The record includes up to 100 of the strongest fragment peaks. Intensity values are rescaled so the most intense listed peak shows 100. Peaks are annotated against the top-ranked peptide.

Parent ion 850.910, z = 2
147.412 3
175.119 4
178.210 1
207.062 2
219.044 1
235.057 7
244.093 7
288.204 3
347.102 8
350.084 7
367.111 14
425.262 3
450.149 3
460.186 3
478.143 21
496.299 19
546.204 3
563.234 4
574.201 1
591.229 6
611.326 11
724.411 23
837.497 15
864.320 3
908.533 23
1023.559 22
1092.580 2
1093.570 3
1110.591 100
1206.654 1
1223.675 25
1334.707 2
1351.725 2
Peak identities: 1110.59 is y10; 1223.68 is y11; 908.53 is y8; 724.41 is y6; 1023.56 is y9; 478.14 is b4; 496.30 is y4; 837.50 is y7; 611.33 is y5; 347.10 is CDQ internal; 235.06 is b2; 350.08 is b3; 244.09 is DQ internal; 591.23 is b5; 563.23 is a5; 175.12 is y1; 1093.57 is y10-NH3; 288.20 is y2; 425.26 is y3; 450.15 is a4; 864.32 is b8; 460.19 is CDQI internal; 1334.71 is y12-NH3; 207.06 is a2; 1092.58 is y10-H2O; 1351.73 is y12; 574.20 is b5-NH3; 1206.65 is y11-NH3; 219.04 is CD internal
Suggested sequence: MCDQISDAILDAHLR [firm, 99%]
Modifications: none
Molecular formula: C70H117N21O24S2
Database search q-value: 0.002
Observed mass: 1699.805 Da
Order taken from the database: M1-C2

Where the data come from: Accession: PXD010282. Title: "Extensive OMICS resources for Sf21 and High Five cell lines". The study covers Spodoptera frugiperda and Trichoplusia ni. For digestion, trypsin was used. Fragment m/z values are singly charged equivalents where a charge could be assigned, and as recorded otherwise.